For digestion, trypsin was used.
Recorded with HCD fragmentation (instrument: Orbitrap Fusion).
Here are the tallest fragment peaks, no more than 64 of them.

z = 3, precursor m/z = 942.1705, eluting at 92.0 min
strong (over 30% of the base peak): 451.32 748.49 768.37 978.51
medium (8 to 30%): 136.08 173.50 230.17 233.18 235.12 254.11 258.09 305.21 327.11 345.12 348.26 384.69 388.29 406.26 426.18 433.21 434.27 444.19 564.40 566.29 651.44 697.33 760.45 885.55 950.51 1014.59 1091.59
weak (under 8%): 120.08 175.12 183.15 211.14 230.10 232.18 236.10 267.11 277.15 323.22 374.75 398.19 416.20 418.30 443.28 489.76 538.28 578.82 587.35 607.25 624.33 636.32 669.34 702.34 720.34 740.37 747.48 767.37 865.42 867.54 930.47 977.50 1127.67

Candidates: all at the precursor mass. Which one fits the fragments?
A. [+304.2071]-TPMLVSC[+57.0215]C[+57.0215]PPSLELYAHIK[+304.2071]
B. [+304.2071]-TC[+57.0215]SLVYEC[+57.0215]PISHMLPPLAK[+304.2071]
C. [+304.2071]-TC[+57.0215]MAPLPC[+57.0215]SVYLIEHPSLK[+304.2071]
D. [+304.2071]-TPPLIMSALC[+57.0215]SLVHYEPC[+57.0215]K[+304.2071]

C, that is, [+304.2071]-TC[+57.0215]MAPLPC[+57.0215]SVYLIEHPSLK[+304.2071]. The b and y ions that match come to 3 for A, 3 for B, 15 for C and 2 for D.

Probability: 0.99
Ion assignments:
* 748.49 = y4
* 978.51 = b6
* 768.37 = b4
* 451.32 = y1
* 697.33 = b3
* 327.11 = internal PC[+57.0215]S-H2O
* 651.44 = y3
* 305.21 = whole tag
* 564.40 = y2
* 345.12 = internal PC[+57.0215]S
* 258.09 = internal PC[+57.0215]
* 566.29 = b2
* 406.26 = b1
* 434.27 = y5-H2O++
* 444.19 = internal PC[+57.0215]SV
* 950.51 = a6
* 1014.59 = y6
* 885.55 = y5
* 136.08 = imm. Y
* 235.12 = internal HP
* 865.42 = b5
* 607.25 = internal PC[+57.0215]SVY
* 740.37 = a4
* 267.11 = internal EH
* 720.34 = internal PC[+57.0215]SVYL
* 183.15 = internal PL-CO
* 443.28 = y5++
* 230.10 = internal PC[+57.0215]-CO
* 669.34 = a3
* 867.54 = y5-H2O
* 374.75 = y4++
* 1127.67 = y7
* 211.14 = internal PL
* 277.15 = internal YL